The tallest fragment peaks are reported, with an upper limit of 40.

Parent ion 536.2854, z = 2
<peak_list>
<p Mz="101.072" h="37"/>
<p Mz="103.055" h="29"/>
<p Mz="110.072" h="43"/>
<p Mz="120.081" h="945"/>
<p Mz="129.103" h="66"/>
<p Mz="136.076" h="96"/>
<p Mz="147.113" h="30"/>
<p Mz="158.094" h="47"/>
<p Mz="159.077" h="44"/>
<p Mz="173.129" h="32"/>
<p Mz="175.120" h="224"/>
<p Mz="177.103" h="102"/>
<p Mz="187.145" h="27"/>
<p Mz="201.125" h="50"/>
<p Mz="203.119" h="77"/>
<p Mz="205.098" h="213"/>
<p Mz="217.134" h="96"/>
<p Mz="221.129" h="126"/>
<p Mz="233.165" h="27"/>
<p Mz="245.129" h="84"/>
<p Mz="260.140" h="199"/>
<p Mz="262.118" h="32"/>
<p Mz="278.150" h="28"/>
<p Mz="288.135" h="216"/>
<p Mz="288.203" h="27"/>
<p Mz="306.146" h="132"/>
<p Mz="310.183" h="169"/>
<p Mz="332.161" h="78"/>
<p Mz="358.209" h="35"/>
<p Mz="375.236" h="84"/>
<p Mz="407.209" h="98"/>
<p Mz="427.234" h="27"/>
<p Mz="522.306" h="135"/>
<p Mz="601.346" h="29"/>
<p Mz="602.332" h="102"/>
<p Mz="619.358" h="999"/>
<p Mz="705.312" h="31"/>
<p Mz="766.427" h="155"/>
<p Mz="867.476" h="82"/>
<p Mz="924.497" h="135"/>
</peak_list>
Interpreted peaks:
175.120,y1
288.203,y2
375.236,y3
522.306,y4
619.358,y5
310.183,y5(2+)
766.427,y6
867.476,y7
924.497,y8
205.098,b2
306.146,b3
158.094,y1-NH3
358.209,y3-NH3
601.346,y5-H2O
602.332,y5-NH3
288.135,b3-H2O
177.103,a2
278.150,a3
159.077,internal GT
173.129,internal SL-CO
201.125,internal SL
217.134,internal FP-CO
245.129,internal FP
332.161,internal PFS
120.081,Imm-F
Candidate: FGTFPFSLR
Confidence: secure, 99%
Other possibilities: nothing close
Modified residues: none | Chemical formula: C53H74N12O12 | Monoisotopic mass: 1070.5549 Da | Mass error: +1.2 ppm | Bond coverage: 8 of 8 | From protein: Curved DNA-binding protein (NCU00422, U9W548) | Species: Neurospora crassa | Precursor neutral mass: 1070.556 Da | Order not shown by the fragments: none

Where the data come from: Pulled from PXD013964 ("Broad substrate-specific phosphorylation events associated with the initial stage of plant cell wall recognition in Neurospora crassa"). Source species: Neurospora crassa. Recorded for this sample: strain: FGSC 2489; genotype: wild type; medium: Vogel's salts, pre-grown on 2% sucrose; treatment: cellobiose; dose: 0.5%; time: 2 minute. Enzyme used for proteolysis: trypsin. The experiment used Q Exactive as its mass spectrometer.